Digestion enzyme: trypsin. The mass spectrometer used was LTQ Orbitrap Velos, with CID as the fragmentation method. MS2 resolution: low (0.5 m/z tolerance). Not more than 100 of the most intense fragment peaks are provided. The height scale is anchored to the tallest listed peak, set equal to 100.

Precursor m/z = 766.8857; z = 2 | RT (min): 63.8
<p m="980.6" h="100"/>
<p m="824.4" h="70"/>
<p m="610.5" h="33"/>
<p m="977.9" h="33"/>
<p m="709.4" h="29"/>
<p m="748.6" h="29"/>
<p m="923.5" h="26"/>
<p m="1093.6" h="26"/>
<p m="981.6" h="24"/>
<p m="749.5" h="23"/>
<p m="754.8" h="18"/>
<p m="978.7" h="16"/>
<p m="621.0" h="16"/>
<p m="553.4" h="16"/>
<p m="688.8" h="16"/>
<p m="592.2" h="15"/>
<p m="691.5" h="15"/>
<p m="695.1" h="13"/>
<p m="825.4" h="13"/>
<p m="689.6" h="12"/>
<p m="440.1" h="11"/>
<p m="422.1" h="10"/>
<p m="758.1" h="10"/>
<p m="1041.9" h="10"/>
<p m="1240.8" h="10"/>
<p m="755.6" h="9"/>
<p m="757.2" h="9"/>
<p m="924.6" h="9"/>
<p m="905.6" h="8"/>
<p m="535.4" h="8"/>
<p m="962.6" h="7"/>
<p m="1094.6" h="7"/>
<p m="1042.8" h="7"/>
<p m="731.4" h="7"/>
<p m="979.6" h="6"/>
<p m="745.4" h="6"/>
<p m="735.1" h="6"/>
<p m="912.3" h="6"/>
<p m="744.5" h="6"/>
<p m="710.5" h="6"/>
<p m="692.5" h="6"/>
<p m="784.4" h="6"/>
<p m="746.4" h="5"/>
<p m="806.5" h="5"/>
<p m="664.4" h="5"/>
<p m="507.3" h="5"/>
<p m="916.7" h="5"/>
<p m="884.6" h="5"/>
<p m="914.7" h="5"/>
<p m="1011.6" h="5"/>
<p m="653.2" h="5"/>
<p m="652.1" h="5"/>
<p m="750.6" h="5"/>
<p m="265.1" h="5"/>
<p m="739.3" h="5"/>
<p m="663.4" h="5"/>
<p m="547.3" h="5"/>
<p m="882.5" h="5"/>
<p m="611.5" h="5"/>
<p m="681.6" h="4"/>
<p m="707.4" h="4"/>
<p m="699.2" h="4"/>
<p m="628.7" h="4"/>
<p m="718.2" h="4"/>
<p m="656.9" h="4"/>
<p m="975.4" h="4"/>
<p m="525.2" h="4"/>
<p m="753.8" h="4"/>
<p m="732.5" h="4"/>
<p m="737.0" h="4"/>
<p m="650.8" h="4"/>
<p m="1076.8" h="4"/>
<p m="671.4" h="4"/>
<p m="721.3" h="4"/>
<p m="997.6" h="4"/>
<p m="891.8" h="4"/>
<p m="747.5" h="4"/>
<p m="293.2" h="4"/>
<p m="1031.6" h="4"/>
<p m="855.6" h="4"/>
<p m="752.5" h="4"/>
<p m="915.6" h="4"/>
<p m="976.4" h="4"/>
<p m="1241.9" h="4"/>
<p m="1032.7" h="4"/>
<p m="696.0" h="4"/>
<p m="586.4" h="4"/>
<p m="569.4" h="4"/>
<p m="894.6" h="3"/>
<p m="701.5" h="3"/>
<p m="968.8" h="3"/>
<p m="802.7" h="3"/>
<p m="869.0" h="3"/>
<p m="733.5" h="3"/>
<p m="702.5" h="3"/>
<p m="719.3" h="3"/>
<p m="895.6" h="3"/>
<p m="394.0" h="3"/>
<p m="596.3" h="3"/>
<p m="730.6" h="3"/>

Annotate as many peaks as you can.
y8+	824.4
y10+	980.6
y11+	1093.6
y12+	1240.8
y12++	621.0
b2+	293.2
b3+	440.1
b3-H2O+	422.1
b5-H2O+	592.2
a2+	265.1
y5+ or b4+	553.4
y6+ or b5+	610.5
b6-H2O+ or y7-H2O+	691.5
b6+ or y7+	709.4
y9-H2O+ or b8-H2O+	905.6
y9+ or b8+	923.5
parent-H2O++	758.1
y8+ iso1	825.4
y10+ iso1	981.6
y11+ iso1	1094.6
y12+ iso1	1241.9

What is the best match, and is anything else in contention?
* EYFIGVDVGGTFTK (99%)

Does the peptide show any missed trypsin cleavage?
No missed sites.

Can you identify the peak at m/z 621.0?
At m/z 621.0 the ion is y12++, which denotes the last 12 residues (FIGVDVGGTFTK), charge 2+.

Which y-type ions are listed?
y8, y10, y11 and y12.